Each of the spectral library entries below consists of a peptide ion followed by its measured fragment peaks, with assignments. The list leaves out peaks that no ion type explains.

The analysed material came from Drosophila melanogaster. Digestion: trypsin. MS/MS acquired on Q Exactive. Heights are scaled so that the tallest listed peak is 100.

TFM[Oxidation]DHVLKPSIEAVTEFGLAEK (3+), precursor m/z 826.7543
pk 110.071 32 <imm. H>
pk 120.081 62 <imm. F>
pk 129.102 53 <y1-18>
pk 130.086 32 <y1-17>
pk 147.113 42 <y1>
pk 221.128 40 <a2>
pk 249.123 22 <b2>
pk 347.192 14 <y3>
pk 664.366 17 <y6>
pk 745.889 25 <y14^2+>
pk 747.306 20 <b6>
pk 793.399 19 <y7>
pk 860.403 71 <b7>
pk 894.453 66 <y8>
pk 988.489 30 <b8>
pk 993.514 61 <y9>
pk 1064.549 37 <y10>
pk 1066.538 14 <b19^2+>
pk 1093.040 16 <b20-18^2+>
pk 1093.547 55 <b20-17^2+>
pk 1193.582 32 <y11>
pk 1472.735 28 <y14-18>
pk 2185.088 35 <b20-18>
pk 2478.251 100 <precursor>
Estimated confidence: 99%

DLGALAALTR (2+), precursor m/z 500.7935
pk 171.113 1 <int(LG)>
pk 175.119 8 <y1>
pk 185.128 2 <int(AL)>
pk 201.123 100 <a2>
pk 229.118 30 <b2>
pk 242.150 6 <int(LGA)>
pk 256.165 2 <int(ALA)>
pk 259.140 3 <y2-17>
pk 276.164 2 <y2>
pk 286.139 44 <b3>
pk 329.181 2 <a4>
pk 339.167 2 <b4-18>
pk 357.177 16 <b4>
pk 389.248 6 <y3>
pk 460.287 25 <y4>
pk 470.256 1 <b5>
pk 531.325 47 <y5>
pk 644.410 41 <y6>
pk 715.440 7 <y7>
pk 772.467 80 <y8>
Estimated confidence: 99%

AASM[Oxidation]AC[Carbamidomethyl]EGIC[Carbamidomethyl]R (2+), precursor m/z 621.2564
pk 115.086 13 <a2>
pk 143.082 16 <b2>
pk 212.102 7 <b3-18>
pk 306.112 13 <int(ASM[Oxidation])>
pk 335.147 14 <y2>
pk 505.253 36 <y4>
pk 634.298 18 <y5>
pk 794.326 65 <y6>
pk 865.356 100 <y7>
Estimated confidence: 99%

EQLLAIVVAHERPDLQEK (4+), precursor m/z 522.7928
pk 101.070 4 <imm. Q>
pk 102.055 8 <a1>
pk 110.072 11 <imm. H>
pk 130.086 8 <y1-17>
pk 147.113 16 <y1>
pk 157.133 30 <int(LA-28)>
pk 185.128 14 <int(LA)>
pk 185.165 8 <int(IV-28)>
pk 199.181 17 <int(LL-28)>
pk 213.160 7 <int(IV)>
pk 227.175 13 <int(LL)>
pk 240.097 31 <b2-18>
pk 242.150 3 <int(QL)>
pk 258.108 9 <b2>
pk 258.145 9 <y2-18>
pk 276.156 4 <y2>
pk 284.196 8 <int(AIV)>
pk 298.212 5 <int(LLA)>
pk 353.182 22 <b3-18>
pk 474.252 13 <y12^3+>
pk 517.301 5 <y4>
pk 573.321 6 <y15^3+>
pk 767.422 16 <y13^2+>
pk 1151.582 22 <y9>
pk 1222.604 49 <y10>
pk 1321.681 100 <y11>
pk 1420.754 100 <y12>
pk 1604.865 43 <y14>
Estimated confidence: 99%

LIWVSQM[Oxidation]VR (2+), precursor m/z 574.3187
pk 101.071 3 <imm. Q>
pk 159.091 81 <imm. W>
pk 175.119 16 <y1>
pk 199.180 79 <a2>
pk 227.175 21 <b2>
pk 258.160 38 <int(WV-28)>
pk 286.155 6 <int(WV)>
pk 300.169 6 <int(IW)>
pk 413.252 17 <b3>
pk 421.219 4 <y3>
pk 452.721 6 <y7-17^2+>
pk 572.311 53 <y5-64>
pk 636.313 100 <y5>
pk 671.378 27 <y6-64>
pk 735.377 44 <y6>
pk 921.454 37 <y7>
Estimated confidence: 99%